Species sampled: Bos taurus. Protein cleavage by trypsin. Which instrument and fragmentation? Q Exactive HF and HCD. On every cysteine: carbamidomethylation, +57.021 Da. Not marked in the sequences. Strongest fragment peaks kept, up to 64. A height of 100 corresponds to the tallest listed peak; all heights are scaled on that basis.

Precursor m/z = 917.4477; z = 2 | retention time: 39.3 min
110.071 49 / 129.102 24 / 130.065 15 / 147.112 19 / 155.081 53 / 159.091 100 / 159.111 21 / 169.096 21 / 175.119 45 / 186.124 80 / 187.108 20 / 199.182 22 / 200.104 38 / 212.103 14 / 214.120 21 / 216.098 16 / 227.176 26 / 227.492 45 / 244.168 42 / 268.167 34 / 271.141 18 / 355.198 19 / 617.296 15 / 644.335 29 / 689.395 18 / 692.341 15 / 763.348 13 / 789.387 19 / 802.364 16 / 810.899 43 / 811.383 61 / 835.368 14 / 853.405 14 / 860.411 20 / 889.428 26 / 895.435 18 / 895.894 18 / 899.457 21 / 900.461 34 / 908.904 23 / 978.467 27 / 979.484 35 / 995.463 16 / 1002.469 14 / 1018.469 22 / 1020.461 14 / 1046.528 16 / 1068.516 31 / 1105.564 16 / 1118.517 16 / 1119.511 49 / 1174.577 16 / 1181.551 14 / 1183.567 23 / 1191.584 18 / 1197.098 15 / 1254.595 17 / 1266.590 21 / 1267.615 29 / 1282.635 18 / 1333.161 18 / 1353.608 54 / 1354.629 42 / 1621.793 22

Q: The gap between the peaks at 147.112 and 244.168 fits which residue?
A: Peak-to-peak difference 97.056; matches proline (P), residue mass 97.053.

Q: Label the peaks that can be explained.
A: 147.112 is y1 +K; 244.168 is y2 +P; 644.335 is y6; 889.428 is y8 +NM; 1018.469 is y9 +E; 1119.511 is y10 +T; 1266.590 is y11 +F; 1353.608 is y12 +S; 810.899 is y15++ +PGI; 860.411 is y16++ +V; 214.120 is b2 +NV; 129.102 is y1-H2O; 355.198 is y3-NH3; 802.364 is y15-NH3++; 186.124 is a2; 268.167 is int(PGI)

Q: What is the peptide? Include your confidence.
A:
1. NVPGISFTENMGTNQPK, 0.99

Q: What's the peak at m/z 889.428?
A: The annotation at m/z 889.428 is y8, which stands for the last 8 residues (NMGTNQPK), charge 1+.

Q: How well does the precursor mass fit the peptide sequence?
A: theoretical_mz=917.4436; error=+4.4 ppm.